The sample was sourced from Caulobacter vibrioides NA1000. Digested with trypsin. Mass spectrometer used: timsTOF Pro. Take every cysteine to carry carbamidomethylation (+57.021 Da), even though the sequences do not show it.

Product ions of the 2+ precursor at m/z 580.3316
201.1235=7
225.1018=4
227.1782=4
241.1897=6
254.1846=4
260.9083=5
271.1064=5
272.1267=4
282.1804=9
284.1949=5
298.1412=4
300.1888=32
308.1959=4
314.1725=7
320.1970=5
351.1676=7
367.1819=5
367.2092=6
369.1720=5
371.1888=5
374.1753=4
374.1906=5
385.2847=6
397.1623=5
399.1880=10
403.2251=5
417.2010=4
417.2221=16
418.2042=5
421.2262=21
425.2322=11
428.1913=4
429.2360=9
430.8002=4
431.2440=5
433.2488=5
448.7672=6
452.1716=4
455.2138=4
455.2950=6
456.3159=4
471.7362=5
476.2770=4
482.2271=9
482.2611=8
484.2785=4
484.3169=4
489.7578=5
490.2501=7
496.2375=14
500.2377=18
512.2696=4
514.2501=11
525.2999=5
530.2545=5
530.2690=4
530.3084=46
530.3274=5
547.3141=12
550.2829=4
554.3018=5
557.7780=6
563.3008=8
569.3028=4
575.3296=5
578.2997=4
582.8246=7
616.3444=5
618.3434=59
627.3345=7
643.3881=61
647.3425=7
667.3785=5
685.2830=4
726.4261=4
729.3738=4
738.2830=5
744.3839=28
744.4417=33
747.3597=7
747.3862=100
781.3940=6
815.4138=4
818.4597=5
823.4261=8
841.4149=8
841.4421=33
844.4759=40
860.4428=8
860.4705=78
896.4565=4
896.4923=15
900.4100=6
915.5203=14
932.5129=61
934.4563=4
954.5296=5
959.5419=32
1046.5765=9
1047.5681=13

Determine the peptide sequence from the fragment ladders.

The precursor at m/z 580.3316 with charge 2+ has a neutral mass of 1158.649 Da.

From the C-terminus, the y series, with water plus one proton (19.018) as its origin:
y? 476.2770: +457.2592 = a gap of unknown composition
y? 547.3141: +71.0371 = A
y? 618.3434: +71.0293 = A
y? 747.3862: +129.0428 = E
y? 860.4705: +113.0843 = L/I
y? 959.5419: +99.0714 = V
y? 1046.5765: +87.0346 = S
Taking the last y ion from MH+ leaves 113.08 = L/I

b series from the N-terminal end, starting value H+ (1.007):
b2 201.1235: +200.1162 = a gap that fits L/I + S, or T + V (order open)
b3 300.1888: +99.0653 = V

Putting the steps together: LSVLEAA<457.2592>. This is not a full sequence. L = Leu or Ile.

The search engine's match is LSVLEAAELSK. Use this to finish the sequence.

ELSK weighs 457.254, for the gap of 457.2592.
Calculated mass 1158.650 Da; observed 1158.649 Da.

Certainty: confident, 99%
Matched peaks: {"y4": 476.28, "y5": 547.31, "y6": 618.34, "y7": 747.39, "y7(2+)": 374.19, "y8": 860.47, "y9": 959.54, "y10": 1046.58, "b2": 201.12, "b3": 300.19, "y7-H2O": 729.37, "b3-H2O": 282.18, "internal LEA": 314.17, "internal SVLE": 429.24}